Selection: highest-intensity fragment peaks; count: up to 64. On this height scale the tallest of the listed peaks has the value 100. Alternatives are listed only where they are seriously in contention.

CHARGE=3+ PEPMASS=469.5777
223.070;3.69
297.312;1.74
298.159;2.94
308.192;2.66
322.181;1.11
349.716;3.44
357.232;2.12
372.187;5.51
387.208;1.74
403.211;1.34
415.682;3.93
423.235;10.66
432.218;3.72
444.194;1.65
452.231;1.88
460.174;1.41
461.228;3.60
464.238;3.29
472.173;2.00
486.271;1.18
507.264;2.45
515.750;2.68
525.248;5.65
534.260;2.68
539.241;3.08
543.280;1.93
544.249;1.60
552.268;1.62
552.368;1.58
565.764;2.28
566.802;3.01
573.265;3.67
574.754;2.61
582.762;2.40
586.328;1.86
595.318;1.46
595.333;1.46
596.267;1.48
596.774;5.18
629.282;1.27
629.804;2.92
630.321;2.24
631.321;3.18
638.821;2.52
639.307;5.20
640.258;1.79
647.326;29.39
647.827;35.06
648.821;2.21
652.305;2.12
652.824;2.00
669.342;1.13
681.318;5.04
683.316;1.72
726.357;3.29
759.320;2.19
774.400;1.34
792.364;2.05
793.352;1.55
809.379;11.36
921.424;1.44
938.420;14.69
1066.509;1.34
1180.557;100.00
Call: ILNKEQEETFR (0.99)
Modified residues: none | Precursor error: -6.3 ppm | Matched intensity: 66% | From protein: Uncharacterized protein LOC107794871 (LOC107794871, A0A1S4A8J0) | Residues: 44-54 | Order not shown by the fragments: F10-R11
Explained peaks: 322.18 (y2) | 372.19 (internal NKE) | 423.24 (y3) | 525.25 (y8-NH3++) | 534.26 (y4-H2O) | 543.28 (b9++) | 552.27 (y4) | 638.82 (y10-NH3++) | 647.33 (y10++) | 647.83 (y10++ iso1) | 681.32 (y5) | 809.38 (y6) | 938.42 (y7) | 1066.51 (y8) | 1180.56 (y9)

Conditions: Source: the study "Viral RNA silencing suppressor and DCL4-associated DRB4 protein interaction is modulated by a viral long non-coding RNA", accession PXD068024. Species: Nicotiana benthamiana. Sample conditions: material: leaf; treatment: TurboID-EYFP-p14 (bait); extract: streptavidin enrichment of biotinylated proteins; dose: 200 µM biotin; time: 40 h post-infiltration plus 6 h biotin; method: timsTOF Pro 2, DDA. Proteins were digested with trypsin.